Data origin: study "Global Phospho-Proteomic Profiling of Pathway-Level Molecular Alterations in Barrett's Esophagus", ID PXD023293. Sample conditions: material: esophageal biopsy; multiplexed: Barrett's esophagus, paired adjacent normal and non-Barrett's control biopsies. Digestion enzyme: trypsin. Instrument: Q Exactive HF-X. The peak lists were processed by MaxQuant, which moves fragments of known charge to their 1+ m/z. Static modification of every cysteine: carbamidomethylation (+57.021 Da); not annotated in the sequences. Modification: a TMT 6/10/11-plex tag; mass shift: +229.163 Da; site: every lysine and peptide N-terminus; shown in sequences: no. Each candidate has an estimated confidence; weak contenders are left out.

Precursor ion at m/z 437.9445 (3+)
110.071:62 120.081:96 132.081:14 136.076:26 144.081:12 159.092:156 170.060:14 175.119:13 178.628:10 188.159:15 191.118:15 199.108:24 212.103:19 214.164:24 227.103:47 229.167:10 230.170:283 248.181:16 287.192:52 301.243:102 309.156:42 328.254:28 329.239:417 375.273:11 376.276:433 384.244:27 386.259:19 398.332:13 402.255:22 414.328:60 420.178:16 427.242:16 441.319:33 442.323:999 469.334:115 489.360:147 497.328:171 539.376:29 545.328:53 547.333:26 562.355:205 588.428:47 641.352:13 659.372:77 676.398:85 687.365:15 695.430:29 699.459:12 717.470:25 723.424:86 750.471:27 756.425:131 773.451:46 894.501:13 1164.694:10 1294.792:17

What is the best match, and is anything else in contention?
VLPPNWK
Probability correct: 0.99

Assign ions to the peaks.
* 376.276 = y1
* 562.355 = y2
* 676.398 = y3
* 773.451 = y4
* 329.239 = b1
* 442.323 = b2
* 539.376 = b3
* 750.471 = b5
* 545.328 = y2-NH3
* 659.372 = y3-NH3
* 756.425 = y4-NH3
* 427.242 = y5-NH3++
* 301.243 = a1
* 414.328 = a2
* 212.103 = int. PN
* 309.156 = int. PPN
* 159.092 = W immonium
* 230.170 = tag ion

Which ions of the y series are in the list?
y1, y2, y3 and y4.

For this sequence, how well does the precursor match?
The error is 0.0 ppm relative to the theoretical m/z of 437.9445.

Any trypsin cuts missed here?
It has none.